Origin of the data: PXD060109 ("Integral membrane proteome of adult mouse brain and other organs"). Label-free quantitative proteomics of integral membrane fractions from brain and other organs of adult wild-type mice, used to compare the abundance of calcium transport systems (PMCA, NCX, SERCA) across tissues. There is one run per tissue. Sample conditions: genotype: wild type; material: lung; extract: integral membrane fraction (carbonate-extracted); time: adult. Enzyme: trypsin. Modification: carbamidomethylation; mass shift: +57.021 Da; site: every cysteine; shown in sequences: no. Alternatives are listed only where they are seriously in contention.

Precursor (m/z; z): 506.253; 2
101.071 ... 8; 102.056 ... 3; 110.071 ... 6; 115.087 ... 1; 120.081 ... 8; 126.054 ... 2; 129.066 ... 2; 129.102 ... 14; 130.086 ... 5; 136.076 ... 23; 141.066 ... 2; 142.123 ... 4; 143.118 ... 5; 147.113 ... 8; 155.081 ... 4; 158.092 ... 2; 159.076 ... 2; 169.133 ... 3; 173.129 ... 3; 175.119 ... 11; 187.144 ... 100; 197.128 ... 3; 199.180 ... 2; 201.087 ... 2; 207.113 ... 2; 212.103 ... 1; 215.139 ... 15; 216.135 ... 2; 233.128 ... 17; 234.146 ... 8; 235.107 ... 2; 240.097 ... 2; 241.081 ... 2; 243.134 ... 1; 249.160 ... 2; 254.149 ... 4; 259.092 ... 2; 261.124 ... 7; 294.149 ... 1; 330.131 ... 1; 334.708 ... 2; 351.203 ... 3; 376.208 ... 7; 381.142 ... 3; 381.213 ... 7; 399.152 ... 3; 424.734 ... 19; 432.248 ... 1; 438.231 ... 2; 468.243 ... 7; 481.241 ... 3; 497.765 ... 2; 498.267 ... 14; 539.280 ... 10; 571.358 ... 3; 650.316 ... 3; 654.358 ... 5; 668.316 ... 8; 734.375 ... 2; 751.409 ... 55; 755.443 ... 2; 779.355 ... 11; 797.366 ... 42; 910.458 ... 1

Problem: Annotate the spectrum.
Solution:
- 147.11: y1
- 234.15: y2
- 381.21: y3
- 468.24: y4
- 539.28: y5
- 668.32: y6
- 797.37: y7
- 910.46: y8
- 215.14: b2
- 129.10: y1-H2O
- 130.09: y1-NH3
- 216.14: y2-H2O
- 650.32: y6-H2O
- 779.36: y7-H2O
- 197.13: b2-H2O
- 187.14: a2
- 141.07: int. AS-H2O
- 159.08: int. AS
- 201.09: int. Q(deam)A
- 207.11: int. SF-CO
- 235.11: int. SF
- 241.08: int. EQ(deam)-H2O
- 243.13: int. IE
- 259.09: int. EQ(deam)
- 330.13: int. EQ(deam)A
- 102.06: immonium E
- 120.08: immonium F

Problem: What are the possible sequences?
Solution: TIEQ(deam)ASFSK
ID confidence: 0.99

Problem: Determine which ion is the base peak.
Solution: It is a2 at m/z 187.144: the first 2 residues (TI), charge 1+, minus CO.